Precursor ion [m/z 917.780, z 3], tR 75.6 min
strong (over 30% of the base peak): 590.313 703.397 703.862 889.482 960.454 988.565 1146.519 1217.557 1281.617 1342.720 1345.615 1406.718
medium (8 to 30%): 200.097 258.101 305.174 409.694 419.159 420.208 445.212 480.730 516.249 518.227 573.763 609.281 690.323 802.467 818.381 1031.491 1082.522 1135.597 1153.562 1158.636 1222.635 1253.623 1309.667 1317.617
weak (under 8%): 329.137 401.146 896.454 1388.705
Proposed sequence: LRGESM[Oxidation]QAAADAQPSSM[Oxidation]VSVIGLDSAK - very strong
PTMs: oxidation on M6 and oxidation on M17
Chemical formula: C112H191N33O43S2
Monoisotopic mass: 2750.3215 Da
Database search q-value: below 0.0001
Protein: Malonyl-CoA:ACP transacylase (MAT) domain-containing protein (CHLRE_14g621650v5, A0A2K3CY26)
Position in protein: 162-188
Residues whose order the peaks leave open: L1-M6, V18-S19, G22-L23, D24-K27
Ion assignments: b7^2+ at 409.694 | int. PSSM[Oxidation] at 419.159 | y4 at 420.208 | b8^2+ at 445.212 | b9^2+ at 480.730 | b10^2+ at 516.249 | int. PSSM[Oxidation]V at 518.227 | b11^2+ at 573.763 | y6 at 590.313 | b12^2+ at 609.281 | b6 at 690.323 | y7 at 703.397 | y14^2+ at 703.862 | y8 at 802.467 | b7 at 818.381 | b9-64 at 896.454 | b9 at 960.454 | y10 at 988.565 | b10 at 1031.491 | b11-64 at 1082.522 | y11 at 1135.597 | b11 at 1146.519 | b12-64 at 1153.562 | y12-64 at 1158.636 | b12 at 1217.557 | y12 at 1222.635 | b13-64 at 1281.617 | y13 at 1309.667 | a13 at 1317.617 | y14-64 at 1342.720 | b13 at 1345.615 | y14-18 at 1388.705 | y14 at 1406.718

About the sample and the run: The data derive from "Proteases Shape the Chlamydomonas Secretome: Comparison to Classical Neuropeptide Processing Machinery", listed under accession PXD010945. Taxonomy: Chlamydomonas reinhardtii. Proteolysis was carried out with trypsin. The instrument used was Orbitrap Fusion.